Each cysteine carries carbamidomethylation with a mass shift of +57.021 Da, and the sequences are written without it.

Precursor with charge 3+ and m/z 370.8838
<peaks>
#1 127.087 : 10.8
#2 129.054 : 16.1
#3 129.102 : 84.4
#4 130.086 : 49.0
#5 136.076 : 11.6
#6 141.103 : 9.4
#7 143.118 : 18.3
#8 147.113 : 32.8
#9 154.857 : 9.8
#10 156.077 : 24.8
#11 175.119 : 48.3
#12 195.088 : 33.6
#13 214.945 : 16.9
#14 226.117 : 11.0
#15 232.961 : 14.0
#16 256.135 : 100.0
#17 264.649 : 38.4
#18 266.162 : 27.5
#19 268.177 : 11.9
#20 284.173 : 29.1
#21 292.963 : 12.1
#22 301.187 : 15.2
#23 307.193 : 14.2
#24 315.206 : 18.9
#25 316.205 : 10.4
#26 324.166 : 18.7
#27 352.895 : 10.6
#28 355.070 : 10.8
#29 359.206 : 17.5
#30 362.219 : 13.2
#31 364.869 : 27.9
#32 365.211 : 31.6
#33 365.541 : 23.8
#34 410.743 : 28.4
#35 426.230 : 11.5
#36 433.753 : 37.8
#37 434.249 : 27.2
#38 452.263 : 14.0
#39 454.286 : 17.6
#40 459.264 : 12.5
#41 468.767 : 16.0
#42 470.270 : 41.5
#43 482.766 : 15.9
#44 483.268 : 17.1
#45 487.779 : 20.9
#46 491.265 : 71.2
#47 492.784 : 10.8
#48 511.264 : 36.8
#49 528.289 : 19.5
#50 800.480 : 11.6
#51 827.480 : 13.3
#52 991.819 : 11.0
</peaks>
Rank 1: KRQDISVHK
Chance of being right: 98%
Alternatives: nothing close
Precursor error: -0.9 ppm
Cleavages seen: 4 of 8
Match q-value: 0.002
Protein match: U3 small nucleolar ribonucleoprotein protein MPP10 (MPHOSPH10, O00566)
Protein positions: 670-678
Precursor neutral mass: 1109.630 Da
Order taken from the database: K1-D4, S6-V7
Fragment annotation:
129.102: y1-H2O
130.086: y1-NH3
147.113: y1
256.135: b4-NH3^2
264.649: b4^2
266.162: y2-H2O
268.177: b2-NH3
284.173: y2
324.166: internal SVH
365.211: precursor-NH3^3
452.263: y4-H2O
470.270: y4
482.766: b8^2
483.268: y8-NH3^2
511.264: b4-NH3
528.289: b4
827.480: b7

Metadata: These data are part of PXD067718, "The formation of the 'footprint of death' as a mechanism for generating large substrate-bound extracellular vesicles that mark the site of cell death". Sample origin: Homo sapiens. Conditions of this sample: strain: A431; treatment: BH3-mimetic cocktail (ABT-737 plus S63845); dose: 2.5 µM ABT-737, 0.5 µM S63845. The enzyme used for digestion was trypsin. The measurements used Orbitrap Eclipse as the mass spectrometer and HCD for fragmentation.